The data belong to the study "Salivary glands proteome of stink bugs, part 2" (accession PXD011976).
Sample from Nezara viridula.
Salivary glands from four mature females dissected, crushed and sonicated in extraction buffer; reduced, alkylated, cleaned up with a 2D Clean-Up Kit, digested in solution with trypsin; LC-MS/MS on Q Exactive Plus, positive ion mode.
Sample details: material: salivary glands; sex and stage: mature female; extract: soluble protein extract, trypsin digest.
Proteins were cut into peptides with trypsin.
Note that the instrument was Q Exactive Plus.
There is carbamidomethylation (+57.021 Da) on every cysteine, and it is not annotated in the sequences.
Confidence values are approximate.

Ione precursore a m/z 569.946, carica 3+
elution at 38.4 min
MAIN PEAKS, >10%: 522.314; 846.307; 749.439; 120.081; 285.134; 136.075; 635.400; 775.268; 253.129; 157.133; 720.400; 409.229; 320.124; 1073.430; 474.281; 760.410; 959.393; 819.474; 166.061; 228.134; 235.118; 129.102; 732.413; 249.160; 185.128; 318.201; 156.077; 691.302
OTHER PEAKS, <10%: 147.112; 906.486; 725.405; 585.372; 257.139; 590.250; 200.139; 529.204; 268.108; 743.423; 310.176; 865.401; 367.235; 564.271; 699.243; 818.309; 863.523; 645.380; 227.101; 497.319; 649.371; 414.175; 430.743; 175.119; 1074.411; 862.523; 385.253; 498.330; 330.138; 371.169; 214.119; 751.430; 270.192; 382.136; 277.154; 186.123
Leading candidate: FHEDMDALNILRPH
Probability correct: 99%
Modifications: none | Formula: C75H114N22O22S | Monoisotopic mass: 1706.8199 Da | Bond coverage: 11 of 13 | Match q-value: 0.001 | Source protein: Cysteine--tRNA ligase, cytoplasmic (NEZAVI_LOCUS5344, A0A9P0EEG4) | Species: Nezara viridula | Observed mass: 1706.816 Da
Fragment matches:
y1: 156.077
y2: 253.129
y3: 409.229
y4: 522.314
y5: 635.400
y5(2+): 318.201
y6: 749.439
y7: 862.523
b2: 285.134
b3: 414.175
b4: 529.204
b6: 775.268
b7: 846.307
b8: 959.393
b9: 1073.430
y2-H2O: 235.118
y6-NH3: 732.413
a2: 257.139
a7: 818.309
p-NH3(3+): 564.271
int. AL-CO: 157.133
int. AL: 185.128
int. LN-CO: 200.139
int. LN: 228.134
int. LR: 270.192
int. HED: 382.136
int. NILR: 497.319
imm F: 120.081
y7+i: 863.523